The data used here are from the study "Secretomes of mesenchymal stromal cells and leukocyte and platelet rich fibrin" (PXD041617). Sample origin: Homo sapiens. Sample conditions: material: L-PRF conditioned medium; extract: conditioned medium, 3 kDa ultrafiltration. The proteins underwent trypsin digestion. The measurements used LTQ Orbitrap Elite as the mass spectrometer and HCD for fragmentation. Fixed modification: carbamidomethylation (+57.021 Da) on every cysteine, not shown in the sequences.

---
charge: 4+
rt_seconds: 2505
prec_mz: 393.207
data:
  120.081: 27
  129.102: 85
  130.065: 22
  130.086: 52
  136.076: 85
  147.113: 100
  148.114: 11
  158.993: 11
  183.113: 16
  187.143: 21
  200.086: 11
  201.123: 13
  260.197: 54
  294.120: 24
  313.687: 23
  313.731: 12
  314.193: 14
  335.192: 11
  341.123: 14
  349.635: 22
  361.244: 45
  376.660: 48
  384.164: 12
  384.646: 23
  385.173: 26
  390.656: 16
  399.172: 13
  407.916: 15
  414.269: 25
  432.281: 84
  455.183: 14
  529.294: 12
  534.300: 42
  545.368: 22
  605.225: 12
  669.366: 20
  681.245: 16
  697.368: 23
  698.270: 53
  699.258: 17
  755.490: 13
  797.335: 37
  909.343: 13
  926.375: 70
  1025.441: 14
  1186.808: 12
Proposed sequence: GTHCNQVEVIATLK
P(correct): 99%
Close rivals: n/a
Mods: only the fixed ones
Elemental formula: C66H112N20O22S
Monoisotopic mass: 1568.7981 Da
Intensity explained: 58%
Bond coverage: 8 of 13
Protein match: Platelet basic protein (PPBP, P02775)
Location: 86-99
Observed mass: 1568.799 Da
Order not fixed by the main ion series: G1-Q6
Fragment matches:
mz,ion
147.113,y_1
260.197,y_2
361.244,y_3
432.281,y_4
545.368,y_5
698.270,b_6
349.635,b_6++
797.335,b_7
399.172,b_7++
926.375,b_8
1025.441,b_9
129.102,y_1-H2O
130.086,y_1-NH3
414.269,y_4-H2O
697.368,y_12-H2O++
681.245,b_6-NH3
341.123,b_6-NH3++
390.656,b_7-NH3++
909.343,b_8-NH3
455.183,b_8-NH3++